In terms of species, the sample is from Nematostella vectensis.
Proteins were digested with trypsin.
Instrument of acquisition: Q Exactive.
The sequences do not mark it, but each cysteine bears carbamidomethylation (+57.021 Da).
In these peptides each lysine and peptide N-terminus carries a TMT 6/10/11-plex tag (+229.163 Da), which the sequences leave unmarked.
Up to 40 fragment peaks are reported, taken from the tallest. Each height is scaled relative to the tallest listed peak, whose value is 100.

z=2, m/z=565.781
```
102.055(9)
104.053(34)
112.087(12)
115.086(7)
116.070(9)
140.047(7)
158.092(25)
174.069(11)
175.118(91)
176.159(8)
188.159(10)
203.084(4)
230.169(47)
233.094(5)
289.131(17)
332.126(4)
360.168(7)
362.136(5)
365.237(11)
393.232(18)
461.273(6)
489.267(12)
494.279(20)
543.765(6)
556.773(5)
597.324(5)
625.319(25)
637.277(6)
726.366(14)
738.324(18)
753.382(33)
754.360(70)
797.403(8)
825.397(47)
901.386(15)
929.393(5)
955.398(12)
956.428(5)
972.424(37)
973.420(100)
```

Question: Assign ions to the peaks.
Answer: 175.118 y1, 637.277 y5, 738.324 y6, 393.232 b1, 494.279 b2, 625.319 b3, 754.360 b4, 825.397 b5, 158.092 y1-NH3, 289.131 y2-NH3, 360.168 y3-NH3, 365.237 a1, 597.324 a3, 726.366 a4, 797.403 a5, 556.773 precursor-H2O^2+, 203.084 internal AM, 233.094 internal TM, 332.126 internal MEA, 362.136 internal TME, 102.055 immonium E, 104.053 immonium M, 112.087 immonium R-NH3, 230.169 cleaved tag

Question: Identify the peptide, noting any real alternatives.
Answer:
1. YTMEAMR [99%]

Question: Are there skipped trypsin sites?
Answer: There are none.

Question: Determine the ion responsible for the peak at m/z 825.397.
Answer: The ion at m/z 825.397 is b5, corresponding to the first 5 residues (YTMEA), charge 1+.